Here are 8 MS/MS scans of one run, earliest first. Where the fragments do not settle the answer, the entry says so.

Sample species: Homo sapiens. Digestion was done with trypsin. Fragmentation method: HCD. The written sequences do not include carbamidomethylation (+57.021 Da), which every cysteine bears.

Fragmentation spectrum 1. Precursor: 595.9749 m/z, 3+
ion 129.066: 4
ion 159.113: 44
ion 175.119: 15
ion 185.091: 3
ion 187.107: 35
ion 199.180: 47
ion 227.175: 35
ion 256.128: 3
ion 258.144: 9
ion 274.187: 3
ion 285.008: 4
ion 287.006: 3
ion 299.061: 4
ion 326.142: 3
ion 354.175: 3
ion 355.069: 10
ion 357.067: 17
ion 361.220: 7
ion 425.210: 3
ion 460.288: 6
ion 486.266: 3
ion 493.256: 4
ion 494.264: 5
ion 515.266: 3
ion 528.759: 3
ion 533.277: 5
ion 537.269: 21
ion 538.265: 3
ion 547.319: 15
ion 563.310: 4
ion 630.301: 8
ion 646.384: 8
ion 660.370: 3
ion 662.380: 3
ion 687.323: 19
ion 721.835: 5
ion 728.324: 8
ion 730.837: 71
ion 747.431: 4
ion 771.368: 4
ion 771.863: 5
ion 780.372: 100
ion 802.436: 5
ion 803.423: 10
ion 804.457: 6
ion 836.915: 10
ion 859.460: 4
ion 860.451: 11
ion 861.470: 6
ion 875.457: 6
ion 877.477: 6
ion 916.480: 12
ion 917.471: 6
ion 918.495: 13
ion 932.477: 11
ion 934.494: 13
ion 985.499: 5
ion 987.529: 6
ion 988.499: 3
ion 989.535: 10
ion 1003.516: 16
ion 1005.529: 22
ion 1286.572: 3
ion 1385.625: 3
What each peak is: 175.119: y1, 533.277: y4, 537.269: y9 2+, 630.301: y11 2+, 687.323: y12 2+, 730.837: y13 2+, 780.372: y14 2+, 836.915: y15 2+, 227.175: b2, 515.266: y4-H2O, 728.324: y6-NH3, 528.759: y9-NH3 2+, 721.835: y13-H2O 2+, 771.368: y14-H2O 2+, 771.863: y14-NH3 2+, 199.180: a2, 159.113: int(VS-CO), 187.107: int(VS)
Candidate: LLVSNAN[+0.9840]QTVPDRSDR
Confidence: fairly high
Elemental formula: C73H124N24O28
Protein: E3 ubiquitin-protein ligase RNF146 (RNF146, Q9NTX7)
Stretches of unproven order: A6-N7, Q8-D12, R13-D15

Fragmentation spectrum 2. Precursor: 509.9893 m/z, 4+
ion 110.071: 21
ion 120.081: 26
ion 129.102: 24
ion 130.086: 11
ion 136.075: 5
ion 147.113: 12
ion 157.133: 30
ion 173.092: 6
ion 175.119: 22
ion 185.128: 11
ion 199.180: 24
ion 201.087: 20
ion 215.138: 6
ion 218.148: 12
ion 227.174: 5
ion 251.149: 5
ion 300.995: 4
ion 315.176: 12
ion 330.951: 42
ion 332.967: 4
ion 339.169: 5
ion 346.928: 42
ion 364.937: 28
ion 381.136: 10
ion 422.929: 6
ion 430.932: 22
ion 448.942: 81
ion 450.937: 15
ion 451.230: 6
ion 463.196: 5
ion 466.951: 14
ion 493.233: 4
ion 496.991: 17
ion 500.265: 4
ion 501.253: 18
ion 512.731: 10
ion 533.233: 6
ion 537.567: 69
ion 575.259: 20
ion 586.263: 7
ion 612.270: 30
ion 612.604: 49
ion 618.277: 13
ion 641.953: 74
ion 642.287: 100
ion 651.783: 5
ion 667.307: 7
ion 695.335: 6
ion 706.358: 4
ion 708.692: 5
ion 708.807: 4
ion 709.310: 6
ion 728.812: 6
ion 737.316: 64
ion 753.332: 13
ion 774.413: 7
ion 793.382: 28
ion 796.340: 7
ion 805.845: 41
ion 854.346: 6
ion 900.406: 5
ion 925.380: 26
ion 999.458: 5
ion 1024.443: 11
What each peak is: 147.113: y1, 708.807: y11 2+, 737.316: y12 2+, 805.845: y13 2+, 537.567: y13 3+, 575.259: y14 3+, 618.277: y15 3+, 641.953: y16 3+, 185.128: b2, 129.102: y1-H2O, 130.086: y1-NH3, 642.287: y10-H2O 2+, 728.812: y12-NH3 2+, 157.133: a2, 173.092: int(AE-CO), 201.087: int(AE), 251.149: int(LH), 451.230: int(AELH), 110.071: imm(H), 120.081: imm(F), 709.310: y11 2+ M+1
Candidate: LAELHGN[+0.9840]MFVEECAKCK
Confidence: fairly high
Elemental formula: C86H137N23O28S3
Protein: NAD-dependent protein deacylase sirtuin-6 (SIRT6, Q8N6T7)
Stretches of unproven order: N7-C16

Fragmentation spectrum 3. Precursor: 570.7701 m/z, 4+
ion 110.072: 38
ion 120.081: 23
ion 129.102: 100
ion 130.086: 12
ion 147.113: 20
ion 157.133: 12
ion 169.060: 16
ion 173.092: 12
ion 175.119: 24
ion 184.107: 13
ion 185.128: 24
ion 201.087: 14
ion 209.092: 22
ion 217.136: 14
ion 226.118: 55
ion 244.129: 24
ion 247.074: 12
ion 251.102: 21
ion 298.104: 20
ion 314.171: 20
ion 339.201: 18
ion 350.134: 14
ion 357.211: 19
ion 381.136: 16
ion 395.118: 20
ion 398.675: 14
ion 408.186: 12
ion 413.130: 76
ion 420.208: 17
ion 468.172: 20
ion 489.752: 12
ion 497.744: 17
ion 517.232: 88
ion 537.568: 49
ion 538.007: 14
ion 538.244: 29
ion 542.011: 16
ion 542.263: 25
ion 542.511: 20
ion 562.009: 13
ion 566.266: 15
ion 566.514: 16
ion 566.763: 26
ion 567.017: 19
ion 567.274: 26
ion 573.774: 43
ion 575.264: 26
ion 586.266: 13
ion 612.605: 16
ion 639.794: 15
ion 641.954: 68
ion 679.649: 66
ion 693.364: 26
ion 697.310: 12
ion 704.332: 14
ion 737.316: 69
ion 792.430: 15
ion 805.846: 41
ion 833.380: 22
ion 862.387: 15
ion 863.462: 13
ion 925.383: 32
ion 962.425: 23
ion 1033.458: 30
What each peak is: 147.113: y1, 737.316: y12 2+, 805.846: y13 2+, 537.568: y13 3+, 862.387: y14 2+, 575.264: y14 3+, 962.425: y16 2+, 641.954: y16 3+, 679.649: y17 3+, 542.011: y18 4+, 244.129: b2, 357.211: b3, 129.102: y1-H2O, 130.086: y1-NH3, 226.118: b2-H2O, 339.201: b3-H2O, 566.266: parent-H2O 4+, 566.514: parent-NH3 4+, 314.171: int(LAE), 110.072: imm(H), 120.081: imm(F), 542.263: y18 4+ M+1, 542.511: y18 4+ M+2, 566.763: parent-NH3 4+ M+1, 567.017: parent-NH3 4+ M+2
Candidate: DKLAELHGN[+0.9840]MFVEECAKCK
Confidence: fairly high
Runners-up: DKLAELHGNMFVEECAKCK at M+1, very low
The 1 Da shift has two readings: isotope or deamidation.
Elemental formula: C96H154N26O32S3
Protein: NAD-dependent protein deacylase sirtuin-6 (SIRT6, Q8N6T7)
Stretches of unproven order: A4-E5, G8-C18

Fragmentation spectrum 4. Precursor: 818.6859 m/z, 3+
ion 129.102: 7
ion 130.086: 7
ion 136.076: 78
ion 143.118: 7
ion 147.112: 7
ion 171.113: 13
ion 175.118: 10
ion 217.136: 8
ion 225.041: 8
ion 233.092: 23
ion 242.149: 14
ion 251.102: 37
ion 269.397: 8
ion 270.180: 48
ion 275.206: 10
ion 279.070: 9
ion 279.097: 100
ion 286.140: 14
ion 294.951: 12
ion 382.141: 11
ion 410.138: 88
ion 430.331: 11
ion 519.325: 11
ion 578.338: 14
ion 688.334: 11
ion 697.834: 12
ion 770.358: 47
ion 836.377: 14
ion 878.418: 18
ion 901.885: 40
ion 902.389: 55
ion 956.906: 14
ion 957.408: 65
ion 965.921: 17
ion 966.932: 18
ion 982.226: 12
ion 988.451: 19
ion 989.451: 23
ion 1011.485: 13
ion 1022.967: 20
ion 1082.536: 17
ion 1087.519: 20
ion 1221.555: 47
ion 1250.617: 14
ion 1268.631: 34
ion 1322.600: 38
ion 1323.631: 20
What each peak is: 147.112: y1, 275.206: y2, 878.418: y7, 1221.555: y10, 1322.600: y11, 836.377: y14 2+, 901.885: y15 2+, 965.921: y16 2+, 279.097: b2, 410.138: b3, 129.102: y1-H2O, 130.086: y1-NH3, 988.451: y8-H2O, 989.451: y8-NH3, 956.906: y16-H2O 2+, 957.408: y16-NH3 2+, 251.102: a2, 382.141: a3, 242.149: int(LQ), 136.076: imm(Y), 902.389: y15 2+ M+1
Candidate: YDMLQMDYATNTQDEEETKK at M+1
Confidence: fairly high
Elemental formula: C102H157N25O41S2
Protein: Poly [ADP-ribose] polymerase 2 (PARP2, Q9UGN5)
Stretches of unproven order: Y1-D2, D7-A9, N11-Q13, D14-T18

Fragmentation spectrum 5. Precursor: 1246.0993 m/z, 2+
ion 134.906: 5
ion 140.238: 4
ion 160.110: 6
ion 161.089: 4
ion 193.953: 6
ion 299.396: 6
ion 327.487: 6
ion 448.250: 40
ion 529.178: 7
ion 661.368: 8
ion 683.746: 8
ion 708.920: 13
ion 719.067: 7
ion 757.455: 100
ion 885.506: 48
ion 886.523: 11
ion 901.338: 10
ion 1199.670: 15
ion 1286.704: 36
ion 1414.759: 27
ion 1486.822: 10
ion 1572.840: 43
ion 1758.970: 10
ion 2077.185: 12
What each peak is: 448.250: y4, 757.455: y7, 885.506: y8, 1199.670: y12, 1286.704: y13, 1414.759: y14, 1572.840: y16
Candidate: ESSADGADSVSAQSGASVQPLVSSVR
Confidence: fairly high
Elemental formula: C100H167N31O43
Protein: E3 ubiquitin-protein ligase RNF146 (RNF146, Q9NTX7)
Stretches of unproven order: E1-V10, S11-A12, G15-V18, P20-V22, S23-R26

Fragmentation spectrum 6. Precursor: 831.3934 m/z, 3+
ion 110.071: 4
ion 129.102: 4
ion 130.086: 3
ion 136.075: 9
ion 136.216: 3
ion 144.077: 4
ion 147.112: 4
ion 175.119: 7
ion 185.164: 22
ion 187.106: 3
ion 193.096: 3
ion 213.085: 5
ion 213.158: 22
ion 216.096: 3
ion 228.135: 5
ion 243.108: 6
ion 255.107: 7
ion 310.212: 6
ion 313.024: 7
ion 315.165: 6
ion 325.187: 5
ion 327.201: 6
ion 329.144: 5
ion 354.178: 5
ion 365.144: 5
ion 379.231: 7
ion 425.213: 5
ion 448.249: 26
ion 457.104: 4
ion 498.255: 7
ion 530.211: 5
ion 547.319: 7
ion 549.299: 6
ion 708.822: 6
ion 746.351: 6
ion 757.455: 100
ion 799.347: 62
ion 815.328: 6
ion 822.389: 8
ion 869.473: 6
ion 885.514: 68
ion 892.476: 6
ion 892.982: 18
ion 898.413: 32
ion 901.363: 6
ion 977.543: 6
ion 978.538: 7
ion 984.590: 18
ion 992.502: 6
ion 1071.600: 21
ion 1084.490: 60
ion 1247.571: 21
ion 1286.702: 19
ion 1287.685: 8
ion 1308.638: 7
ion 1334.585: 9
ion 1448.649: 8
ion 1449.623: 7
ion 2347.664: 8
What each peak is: 175.119: y1, 448.249: y4, 547.319: y5, 757.455: y7, 379.231: y7 2+, 885.514: y8, 984.590: y9, 1286.702: y13, 216.096: int(SGA), 310.212: int(PLV), 315.165: int(SVQ), 325.187: int(VQP)
Candidate: ESSADGADSVSAQ[+0.9840]SGASVQPLVSSVR
Confidence: medium
Runners-up: ESSADGADSVSAQSGASVQPLVSSVR at M+1, very low
The 1 Da shift has two readings: isotope or deamidation.
Protein: E3 ubiquitin-protein ligase RNF146 (RNF146, Q9NTX7)

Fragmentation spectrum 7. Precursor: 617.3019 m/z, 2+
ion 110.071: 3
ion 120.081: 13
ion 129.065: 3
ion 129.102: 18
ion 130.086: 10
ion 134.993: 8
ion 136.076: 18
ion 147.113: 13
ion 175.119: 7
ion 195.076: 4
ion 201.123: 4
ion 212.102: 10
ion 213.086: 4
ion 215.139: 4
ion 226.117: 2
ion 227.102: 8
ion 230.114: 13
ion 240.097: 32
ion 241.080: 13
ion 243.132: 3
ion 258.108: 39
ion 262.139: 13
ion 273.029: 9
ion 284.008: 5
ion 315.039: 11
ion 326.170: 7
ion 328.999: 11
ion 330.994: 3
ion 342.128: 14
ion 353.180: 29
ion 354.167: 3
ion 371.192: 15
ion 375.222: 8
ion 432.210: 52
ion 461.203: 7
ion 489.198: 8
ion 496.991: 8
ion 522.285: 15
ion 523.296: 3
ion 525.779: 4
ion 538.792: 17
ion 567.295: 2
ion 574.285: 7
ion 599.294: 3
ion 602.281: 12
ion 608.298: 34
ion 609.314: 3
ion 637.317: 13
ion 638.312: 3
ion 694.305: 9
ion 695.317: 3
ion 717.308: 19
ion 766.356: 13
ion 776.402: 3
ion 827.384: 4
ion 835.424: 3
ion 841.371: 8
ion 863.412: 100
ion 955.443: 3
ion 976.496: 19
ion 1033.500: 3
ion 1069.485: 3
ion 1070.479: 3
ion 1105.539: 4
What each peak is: 147.113: y1, 262.139: y2, 375.222: y3, 637.317: y5, 766.356: y6, 863.412: y7, 432.210: y7 2+, 976.496: y8, 1105.539: y9, 258.108: b2, 371.192: b3, 129.102: y1-H2O, 130.086: y1-NH3, 240.097: b2-H2O, 241.080: b2-NH3, 353.180: b3-H2O, 354.167: b3-NH3, 694.305: b6-H2O, 841.371: b7-H2O, 955.443: b8-NH3, 1069.485: b9-H2O, 230.114: a2, 608.298: parent-H2O 2+, 215.139: int(EI-CO), 227.102: int(PE), 243.132: int(EI), 342.128: int(PED), 489.198: int(PEDF), 602.281: int(PEDFL), 717.308: int(PEDFLD), 120.081: imm(F), 1070.479: b9-H2O M+1
Candidate: QEIPEDFLDK
Confidence: high
Elemental formula: C55H84N12O20
Protein: E3 ubiquitin-protein ligase RNF146 (RNF146, Q9NTX7)
Stretches of unproven order: D6-F7

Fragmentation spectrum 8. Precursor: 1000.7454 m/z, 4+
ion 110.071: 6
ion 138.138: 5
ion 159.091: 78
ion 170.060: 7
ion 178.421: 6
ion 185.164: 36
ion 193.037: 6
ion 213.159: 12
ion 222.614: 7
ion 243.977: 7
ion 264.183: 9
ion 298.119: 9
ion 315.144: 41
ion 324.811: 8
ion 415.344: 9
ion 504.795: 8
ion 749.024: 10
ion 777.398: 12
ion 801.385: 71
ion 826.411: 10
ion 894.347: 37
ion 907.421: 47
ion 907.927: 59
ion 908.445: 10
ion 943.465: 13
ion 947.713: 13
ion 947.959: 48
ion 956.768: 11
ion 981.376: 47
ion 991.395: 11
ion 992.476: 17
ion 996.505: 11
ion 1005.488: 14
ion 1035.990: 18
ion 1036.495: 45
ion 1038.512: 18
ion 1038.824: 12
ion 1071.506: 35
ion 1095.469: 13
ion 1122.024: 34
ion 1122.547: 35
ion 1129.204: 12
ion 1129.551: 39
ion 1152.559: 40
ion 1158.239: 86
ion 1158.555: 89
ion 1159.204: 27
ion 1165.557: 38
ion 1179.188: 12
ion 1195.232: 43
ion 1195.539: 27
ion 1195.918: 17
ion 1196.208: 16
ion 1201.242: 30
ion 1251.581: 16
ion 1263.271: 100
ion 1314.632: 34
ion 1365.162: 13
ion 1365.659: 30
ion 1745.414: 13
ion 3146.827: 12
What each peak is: 801.385: y13 2+, 907.421: y15 2+, 992.476: y17 2+, 1035.990: y18 2+, 1071.506: y19 2+, 1122.024: y20 2+, 1165.557: y21 2+, 1314.632: y25 2+, 1365.162: y26 2+, 1129.204: y32 3+, 1158.239: y33 3+, 213.159: b2, 185.164: a2, 110.071: imm(H), 159.091: imm(W), 907.927: y15 2+ M+1, 1036.495: y18 2+ M+1, 1365.659: y26 2+ M+1
Candidate: LVWQSSSVVFHTGAGISTASGIPDFRGPHGVWTMEER at M+1
Confidence: fairly high
Elemental formula: C179H268N50O53S
Protein: NAD-dependent protein deacylase sirtuin-6 (SIRT6, Q8N6T7)
Stretches of unproven order: L1-V2, W3-Q4, S6-H11, G13-I16, G21-I22, P23-D24, F25-R37